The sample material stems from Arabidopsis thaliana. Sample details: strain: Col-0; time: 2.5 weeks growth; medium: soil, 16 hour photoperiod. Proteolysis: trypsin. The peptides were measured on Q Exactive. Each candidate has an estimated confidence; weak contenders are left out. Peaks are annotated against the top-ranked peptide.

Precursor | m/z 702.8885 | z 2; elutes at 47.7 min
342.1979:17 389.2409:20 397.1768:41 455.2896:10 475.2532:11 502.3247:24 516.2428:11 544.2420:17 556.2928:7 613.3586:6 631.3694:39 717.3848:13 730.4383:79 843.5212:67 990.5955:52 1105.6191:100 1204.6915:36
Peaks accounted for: y3 +LEK at 389.2409, y4 +L at 502.3247, y5 +E at 631.3694, y6 +V at 730.4383, y7 +L at 843.5212, y8 +F at 990.5955, y9 +D at 1105.6191, y10 +V at 1204.6915, y5-H2O at 613.3586, b4-H2O at 397.1768, b5-H2O at 544.2420, internal-LVEL at 455.2896
ID: EAVDFLVELLEK
Estimated confidence: 0.99
Mods: none; Chemical formula: C65H105N13O21; Precursor mass error: +5.4 ppm; Matched intensity: 89%; Bond coverage: 8 of 11; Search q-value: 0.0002; Order not fixed by the main ion series: E1-A2, L10-K12